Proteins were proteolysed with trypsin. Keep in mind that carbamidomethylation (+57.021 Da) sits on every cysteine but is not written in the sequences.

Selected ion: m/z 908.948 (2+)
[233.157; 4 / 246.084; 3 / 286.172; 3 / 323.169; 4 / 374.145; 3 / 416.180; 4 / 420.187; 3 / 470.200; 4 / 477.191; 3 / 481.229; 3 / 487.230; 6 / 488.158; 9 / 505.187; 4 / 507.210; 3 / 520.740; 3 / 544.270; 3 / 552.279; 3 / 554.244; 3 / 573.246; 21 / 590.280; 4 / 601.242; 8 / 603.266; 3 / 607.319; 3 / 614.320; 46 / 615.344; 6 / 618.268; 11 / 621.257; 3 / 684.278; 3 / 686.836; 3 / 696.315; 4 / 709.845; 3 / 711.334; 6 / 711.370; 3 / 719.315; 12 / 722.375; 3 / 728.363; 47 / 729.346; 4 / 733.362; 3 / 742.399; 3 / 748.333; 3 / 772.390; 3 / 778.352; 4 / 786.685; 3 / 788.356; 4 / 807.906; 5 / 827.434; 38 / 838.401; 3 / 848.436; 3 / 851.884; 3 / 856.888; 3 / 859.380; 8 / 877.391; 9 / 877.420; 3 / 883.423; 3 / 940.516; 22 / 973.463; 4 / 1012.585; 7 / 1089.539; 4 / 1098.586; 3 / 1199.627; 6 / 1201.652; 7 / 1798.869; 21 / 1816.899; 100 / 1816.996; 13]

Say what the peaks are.
614.320: y5, 728.363: y6, 827.434: y7, 940.516: y8, 1098.586: y10, 1199.627: y11, 742.399: y14++, 807.906: y15++, 505.187: b5, 618.268: b6, 719.315: b7, 877.391: b9, 1089.539: b11, 711.334: y6-NH3, 488.158: b5-NH3, 601.242: b6-NH3, 859.380: b9-H2O, 477.191: a5, 590.280: a6, 1816.899: prec

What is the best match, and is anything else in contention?
AMMNGLTSAIVNPNDLR, 0.99